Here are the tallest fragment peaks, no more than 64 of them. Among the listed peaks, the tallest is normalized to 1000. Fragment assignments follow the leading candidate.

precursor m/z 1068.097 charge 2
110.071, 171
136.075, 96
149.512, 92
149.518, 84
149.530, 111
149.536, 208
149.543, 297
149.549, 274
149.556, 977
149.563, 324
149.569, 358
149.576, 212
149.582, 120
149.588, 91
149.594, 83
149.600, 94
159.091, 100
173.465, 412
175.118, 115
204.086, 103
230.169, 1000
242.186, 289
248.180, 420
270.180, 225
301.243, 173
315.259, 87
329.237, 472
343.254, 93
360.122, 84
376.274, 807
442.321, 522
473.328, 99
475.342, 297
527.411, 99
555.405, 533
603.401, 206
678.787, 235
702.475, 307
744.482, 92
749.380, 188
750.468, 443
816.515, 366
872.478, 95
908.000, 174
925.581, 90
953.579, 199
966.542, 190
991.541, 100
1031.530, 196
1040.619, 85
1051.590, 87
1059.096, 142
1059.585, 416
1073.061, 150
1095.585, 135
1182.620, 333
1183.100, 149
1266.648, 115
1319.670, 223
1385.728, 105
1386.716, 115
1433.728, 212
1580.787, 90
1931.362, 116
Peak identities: {"y1 +K[TMT6plex]": 376.274, "y2 +V": 475.342, "y3 +Q": 603.401, "y4 +F": 750.468, "y6 +TD": 966.542, "y7 +E": 1095.585, "y8 +S": 1182.620, "y9 +H": 1319.670, "y10 +N": 1433.728, "y11 +F": 1580.787, "b1 +[TMT6plex]-V": 329.237, "b2 +L": 442.321, "b3 +L": 555.405, "b4 +F": 702.475, "b5 +N": 816.515, "b6 +H": 953.579, "b10": 1385.728, "a1": 301.243, "a3": 527.411, "a6": 925.581, "precursor-H2O^2": 1059.096, "precursor-NH3^2": 1059.585, "immonium H": 110.071, "intact tag": 230.169}
Proposed sequence: [TMT6plex]-VLLFNHSETDFQVK[TMT6plex], probability 99%
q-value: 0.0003
Protein match: Deoxyuridine 5'-triphosphate nucleotidohydrolase (CTHT_0061030, G0SF72)
Protein positions: 141-154
Taxon: Chaetomium thermophilum
Residues the ladder does not order: T9-D10

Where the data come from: organism=Thermochaetoides thermophila. Sample details: strain: CGMCC 3.17990; material: mycelium; medium: CCM medium; time: 3 days growth; temperature: 30, 50 and 55 °C mixed in one TMT set; fraction: 11. For digestion, trypsin was used. Data were collected with HCD fragmentation on Q Exactive Plus.